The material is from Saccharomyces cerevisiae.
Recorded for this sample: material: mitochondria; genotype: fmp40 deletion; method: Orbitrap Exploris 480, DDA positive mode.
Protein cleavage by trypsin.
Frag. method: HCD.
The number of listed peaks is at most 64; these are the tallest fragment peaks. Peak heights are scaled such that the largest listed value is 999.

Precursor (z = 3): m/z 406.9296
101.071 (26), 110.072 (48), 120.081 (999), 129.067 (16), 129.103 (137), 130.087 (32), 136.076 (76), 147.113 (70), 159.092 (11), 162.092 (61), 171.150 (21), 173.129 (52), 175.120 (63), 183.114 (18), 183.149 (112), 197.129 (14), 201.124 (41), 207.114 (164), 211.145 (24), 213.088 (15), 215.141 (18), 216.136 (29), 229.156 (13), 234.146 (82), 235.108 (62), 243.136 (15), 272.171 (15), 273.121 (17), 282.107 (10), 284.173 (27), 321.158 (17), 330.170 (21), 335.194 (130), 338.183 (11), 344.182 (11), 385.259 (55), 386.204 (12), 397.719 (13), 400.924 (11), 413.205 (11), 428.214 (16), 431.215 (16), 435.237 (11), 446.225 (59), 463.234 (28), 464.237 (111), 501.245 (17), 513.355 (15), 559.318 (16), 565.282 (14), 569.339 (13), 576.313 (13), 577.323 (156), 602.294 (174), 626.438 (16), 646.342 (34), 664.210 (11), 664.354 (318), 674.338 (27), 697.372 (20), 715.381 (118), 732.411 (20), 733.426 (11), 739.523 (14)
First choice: QITHLLKPLR
Match confidence: highly likely
Modified residues: none | Calculated mass: 1217.7608 Da | Mass error: +5.0 ppm | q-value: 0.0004 | Residues the ladder does not order: Q1-H4, P8-L9
Explained peaks: 175.12: y1, 385.26: y3, 513.36: y4, 626.44: y5, 739.52: y6, 463.23: b4-NH3, 576.31: b5-NH3, 101.07: a1, 400.92: p-H2O^3, 110.07: immonium H
Probably co-isolated: FSIETSK/2 at m/z 406.22, with 147.11: y1, 234.15: y2, 235.11: b2, 335.19: y3, 464.24: y4, 577.32: y5, 664.35: y6